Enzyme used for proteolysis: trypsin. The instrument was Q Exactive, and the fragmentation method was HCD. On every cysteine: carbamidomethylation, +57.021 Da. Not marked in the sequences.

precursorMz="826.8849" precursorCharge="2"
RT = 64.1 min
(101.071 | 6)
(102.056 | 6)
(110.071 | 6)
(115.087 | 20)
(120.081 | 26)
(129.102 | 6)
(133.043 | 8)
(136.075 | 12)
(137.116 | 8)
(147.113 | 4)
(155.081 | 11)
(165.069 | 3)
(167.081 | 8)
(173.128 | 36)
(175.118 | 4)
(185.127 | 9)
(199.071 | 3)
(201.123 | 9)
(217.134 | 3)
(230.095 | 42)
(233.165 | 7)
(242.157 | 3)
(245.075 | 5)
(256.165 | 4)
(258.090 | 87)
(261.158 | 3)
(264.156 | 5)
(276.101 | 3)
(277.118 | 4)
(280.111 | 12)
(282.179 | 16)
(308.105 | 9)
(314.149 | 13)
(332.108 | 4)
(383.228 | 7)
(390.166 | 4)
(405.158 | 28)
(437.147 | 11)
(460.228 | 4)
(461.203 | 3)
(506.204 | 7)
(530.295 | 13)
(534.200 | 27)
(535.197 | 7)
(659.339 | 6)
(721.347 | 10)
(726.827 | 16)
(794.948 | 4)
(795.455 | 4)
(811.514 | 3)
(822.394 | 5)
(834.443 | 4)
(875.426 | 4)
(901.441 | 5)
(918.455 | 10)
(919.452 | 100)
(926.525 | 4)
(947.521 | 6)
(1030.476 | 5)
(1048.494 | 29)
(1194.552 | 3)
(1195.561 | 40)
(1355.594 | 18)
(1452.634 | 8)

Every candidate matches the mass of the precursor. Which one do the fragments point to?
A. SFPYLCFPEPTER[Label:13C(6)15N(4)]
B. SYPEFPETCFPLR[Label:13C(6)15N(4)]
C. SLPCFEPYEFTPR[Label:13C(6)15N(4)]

The answer is C. Matches (b and y ions) = 1 for A, 1 for B and 14 for C.

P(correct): 0.99
Fragment annotation:
102.056 E immonium
120.081 F immonium
133.043 C(cam) immonium
136.075 Y immonium
173.128 a2
185.127 y1
201.123 b2
230.095 int. PC-CO
258.090 int. PC
277.118 int. FE
280.111 int. CF-CO
282.179 y2
308.105 int. CF
383.228 y3
390.166 int. EPY
405.158 int. PCF
437.147 int. CFE
460.228 y7²⁺
530.295 y4
534.200 int. PCFE
659.339 y5
726.827 y11²⁺
822.394 y6
901.441 y7-H2O
919.452 y7
1030.476 y8-H2O
1048.494 y8
1195.561 y9
1355.594 y10
1452.634 y11